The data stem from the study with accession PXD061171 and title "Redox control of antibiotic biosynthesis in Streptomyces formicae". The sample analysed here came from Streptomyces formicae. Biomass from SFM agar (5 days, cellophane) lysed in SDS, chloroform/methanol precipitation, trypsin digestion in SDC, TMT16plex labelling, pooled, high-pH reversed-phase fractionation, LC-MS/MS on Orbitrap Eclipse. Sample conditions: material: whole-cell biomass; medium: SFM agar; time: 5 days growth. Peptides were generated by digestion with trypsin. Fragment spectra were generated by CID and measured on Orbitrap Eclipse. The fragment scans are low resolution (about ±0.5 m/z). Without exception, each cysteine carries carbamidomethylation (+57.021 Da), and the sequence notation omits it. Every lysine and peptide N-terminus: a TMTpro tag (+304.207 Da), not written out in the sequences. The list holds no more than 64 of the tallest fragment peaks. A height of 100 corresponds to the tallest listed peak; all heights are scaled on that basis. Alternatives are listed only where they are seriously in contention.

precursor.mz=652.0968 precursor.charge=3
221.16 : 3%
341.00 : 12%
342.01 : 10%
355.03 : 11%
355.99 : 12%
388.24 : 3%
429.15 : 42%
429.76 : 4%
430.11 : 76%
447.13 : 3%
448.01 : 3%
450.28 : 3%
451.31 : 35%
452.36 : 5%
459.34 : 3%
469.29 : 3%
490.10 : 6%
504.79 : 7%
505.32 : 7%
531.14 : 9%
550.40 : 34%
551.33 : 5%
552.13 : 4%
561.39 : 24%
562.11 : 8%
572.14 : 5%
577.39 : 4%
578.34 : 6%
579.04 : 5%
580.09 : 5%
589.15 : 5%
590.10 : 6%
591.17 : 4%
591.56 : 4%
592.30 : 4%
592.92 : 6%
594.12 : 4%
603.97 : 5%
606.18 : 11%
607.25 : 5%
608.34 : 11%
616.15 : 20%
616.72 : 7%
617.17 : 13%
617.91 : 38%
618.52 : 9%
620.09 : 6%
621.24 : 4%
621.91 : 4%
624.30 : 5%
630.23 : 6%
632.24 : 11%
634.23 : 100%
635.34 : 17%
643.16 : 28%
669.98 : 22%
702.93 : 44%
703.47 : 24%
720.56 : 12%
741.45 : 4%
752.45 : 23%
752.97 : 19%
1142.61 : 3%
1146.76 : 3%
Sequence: SVHLPVALLAVVK
Certainty: 0.98
Alternative assignments: none found
Chemical formula: C80[13C]14H162N18[15N]4O21 | Theoretical neutral mass: 1953.2636 Da | Mass error: +2.5 ppm | Bond coverage: 7 of 12 | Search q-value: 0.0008 | Protein: Siderophore biosynthesis non-ribosomal peptide synthetase modules (KY5_0291, A0A291Q0P4) | Position in protein: 532-544 | Measured neutral mass: 1953.269 Da
Peak labels: b11++ 702.93 | b9++ 617.91 | y1 451.31 | y2 550.40 | b8++ 561.39 | b12++ 752.45 | y4 720.56 | b7++ 504.79 | y2 iso1 551.33 | y1 iso1 452.36 | b4 741.45 | b6++ 469.29